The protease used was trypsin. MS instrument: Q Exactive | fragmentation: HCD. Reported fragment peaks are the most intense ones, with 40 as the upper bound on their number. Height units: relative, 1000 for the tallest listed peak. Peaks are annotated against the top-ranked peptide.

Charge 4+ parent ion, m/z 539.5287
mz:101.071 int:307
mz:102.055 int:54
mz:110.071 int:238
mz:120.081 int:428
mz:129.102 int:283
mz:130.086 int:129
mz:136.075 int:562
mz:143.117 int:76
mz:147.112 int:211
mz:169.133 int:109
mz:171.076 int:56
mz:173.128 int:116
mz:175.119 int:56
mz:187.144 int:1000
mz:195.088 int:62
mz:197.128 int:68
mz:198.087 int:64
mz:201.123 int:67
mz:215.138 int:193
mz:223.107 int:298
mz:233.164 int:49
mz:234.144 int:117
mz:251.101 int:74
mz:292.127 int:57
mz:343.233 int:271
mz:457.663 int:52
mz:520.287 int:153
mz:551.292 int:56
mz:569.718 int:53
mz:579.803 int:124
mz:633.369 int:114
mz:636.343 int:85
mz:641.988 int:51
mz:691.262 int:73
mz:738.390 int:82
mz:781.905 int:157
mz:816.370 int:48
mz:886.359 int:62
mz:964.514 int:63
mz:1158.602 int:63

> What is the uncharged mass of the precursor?
2154.086 Da [(m/z − 1.00728) × 4].

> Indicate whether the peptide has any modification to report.
No, there is none to report.

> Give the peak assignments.
101.071: Imm-Q, 102.055: Imm-E, 110.071: Imm-H, 120.081: Imm-F, 129.102: y(1)-H2O, 130.086: y(1)-NH3, 136.075: Imm-Y, 147.112: y(1), 187.144: a(2), 195.088: int GH, 197.128: b(2)-H2O, 215.138: b(2), 223.107: int SY-CO, 251.101: int SY, 292.127: int SGF, 343.233: y(3), 551.292: y(9)^2, 579.803: y(10)^2, 636.343: y(11)^2, 738.390: y(13)^2, 781.905: y(14)^2, 964.514: y(8), 1158.602: y(10)

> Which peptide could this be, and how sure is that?
1) TLQSYSGFIGHLQNHEPVK | near certain, 99%